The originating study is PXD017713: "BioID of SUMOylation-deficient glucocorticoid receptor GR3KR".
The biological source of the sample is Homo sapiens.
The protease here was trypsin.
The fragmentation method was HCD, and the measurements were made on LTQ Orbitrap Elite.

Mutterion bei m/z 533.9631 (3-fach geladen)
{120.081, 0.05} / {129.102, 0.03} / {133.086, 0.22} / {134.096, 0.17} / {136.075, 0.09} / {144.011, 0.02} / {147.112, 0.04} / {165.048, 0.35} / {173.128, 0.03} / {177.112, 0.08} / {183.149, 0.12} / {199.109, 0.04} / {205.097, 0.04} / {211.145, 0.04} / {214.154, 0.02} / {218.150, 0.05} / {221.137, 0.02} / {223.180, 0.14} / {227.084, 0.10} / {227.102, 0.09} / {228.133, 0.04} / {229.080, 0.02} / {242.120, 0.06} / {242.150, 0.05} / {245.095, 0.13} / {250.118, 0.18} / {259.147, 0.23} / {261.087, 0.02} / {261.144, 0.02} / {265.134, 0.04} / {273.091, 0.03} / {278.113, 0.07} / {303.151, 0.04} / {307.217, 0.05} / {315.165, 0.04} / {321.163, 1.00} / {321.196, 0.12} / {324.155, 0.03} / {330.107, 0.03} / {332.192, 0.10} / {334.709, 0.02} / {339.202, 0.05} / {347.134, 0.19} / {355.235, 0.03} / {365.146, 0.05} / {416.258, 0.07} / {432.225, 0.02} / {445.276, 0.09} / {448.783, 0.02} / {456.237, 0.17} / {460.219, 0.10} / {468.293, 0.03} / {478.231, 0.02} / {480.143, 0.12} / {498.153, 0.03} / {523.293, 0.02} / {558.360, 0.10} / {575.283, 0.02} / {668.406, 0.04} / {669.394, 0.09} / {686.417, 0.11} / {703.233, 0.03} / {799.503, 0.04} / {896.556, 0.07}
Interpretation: [Carbamidomethyl]-GYSLPEPIQLLNAK [0.70]; alternatively other [0.30]
Observed mass: 1598.867 Da
Annotated peaks: y1-H2O+ 129.102; imm. Y 136.075; y1+ 147.112; y2+ 218.150; a2+ 250.118; b2+ 278.113; y3-NH3+ 315.165; internal PEP 324.155; y3+ 332.192; internal PIQ 339.202; b3-H2O+ 347.134; internal IQL 355.235; b3+ 365.146; y4+ 445.276; y8++ 448.783; b4-H2O+ 460.219; b4+ 478.231; y5+ 558.360; b5+ 575.283; y6-NH3+ 669.394; y6+ 686.417; y7+ 799.503; y8+ 896.556